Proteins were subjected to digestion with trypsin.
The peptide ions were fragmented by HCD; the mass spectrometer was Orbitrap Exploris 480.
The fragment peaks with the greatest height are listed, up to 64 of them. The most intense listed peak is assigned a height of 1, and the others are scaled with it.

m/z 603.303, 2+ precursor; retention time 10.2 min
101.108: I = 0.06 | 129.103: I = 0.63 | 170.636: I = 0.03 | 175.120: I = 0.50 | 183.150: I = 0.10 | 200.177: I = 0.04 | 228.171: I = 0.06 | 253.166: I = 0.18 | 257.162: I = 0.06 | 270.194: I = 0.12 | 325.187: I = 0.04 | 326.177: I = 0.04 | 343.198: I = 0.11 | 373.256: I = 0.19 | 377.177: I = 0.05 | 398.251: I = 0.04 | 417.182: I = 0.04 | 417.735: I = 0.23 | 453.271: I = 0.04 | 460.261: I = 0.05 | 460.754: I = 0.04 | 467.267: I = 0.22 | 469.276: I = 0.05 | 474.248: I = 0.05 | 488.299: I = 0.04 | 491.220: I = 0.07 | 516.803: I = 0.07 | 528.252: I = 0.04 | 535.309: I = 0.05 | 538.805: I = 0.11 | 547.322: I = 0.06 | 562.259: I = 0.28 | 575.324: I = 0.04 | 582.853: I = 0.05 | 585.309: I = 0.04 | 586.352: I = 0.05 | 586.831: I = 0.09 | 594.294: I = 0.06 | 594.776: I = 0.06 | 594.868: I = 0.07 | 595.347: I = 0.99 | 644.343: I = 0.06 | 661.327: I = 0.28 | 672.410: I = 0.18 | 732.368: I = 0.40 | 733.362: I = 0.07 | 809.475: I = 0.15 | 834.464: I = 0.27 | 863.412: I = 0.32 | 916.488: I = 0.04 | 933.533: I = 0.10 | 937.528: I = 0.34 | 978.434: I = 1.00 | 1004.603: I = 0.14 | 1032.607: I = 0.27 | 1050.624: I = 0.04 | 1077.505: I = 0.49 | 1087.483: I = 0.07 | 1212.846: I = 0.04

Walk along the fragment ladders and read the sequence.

The neutral mass of the precursor (m/z 603.303, 2+) is 1204.591 Da.

Starting from water plus a proton (19.018), the y series reads from the C-terminus:
y1 175.120: +156.102 = R
y3 377.177: +202.057 = possibly D + S (order not shown)
y4 491.220: +114.043 = N
y5 562.259: +71.039 = A
y6 661.327: +99.068 = V
y7 732.368: +71.041 = A
y8 863.412: +131.044 = M
y9 978.434: +115.022 = D
y10 1077.505: +99.071 = V
Last y ion to MH+: 128.09 = K

b series, read from the N-terminus, beginning at a proton (1.007):
b2 228.171: +227.164 = possibly K + V (order not shown)
b3 343.198: +115.027 = D
b(n) 644.343: +301.145 = unidentified residues

That gives KVDMAVAN{202.057}R; these steps do not settle the rest.

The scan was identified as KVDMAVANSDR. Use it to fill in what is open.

SD accounts for the 202.057 gap (calc. 202.059).
The whole peptide comes to 1204.587 Da, against 1204.591 measured.

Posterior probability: 99%
Identified fragments:
175.120  y1
377.177  y3
491.220  y4
562.259  y5
661.327  y6
732.368  y7
863.412  y8
978.434  y9
1077.505  y10
228.171  b2
343.198  b3
644.343  b6
325.187  b3-H2O
326.177  b3-NH3
528.252  b5-NH3
101.108  a1
200.177  a2
594.294  p-H2O++
417.182  internal VDMA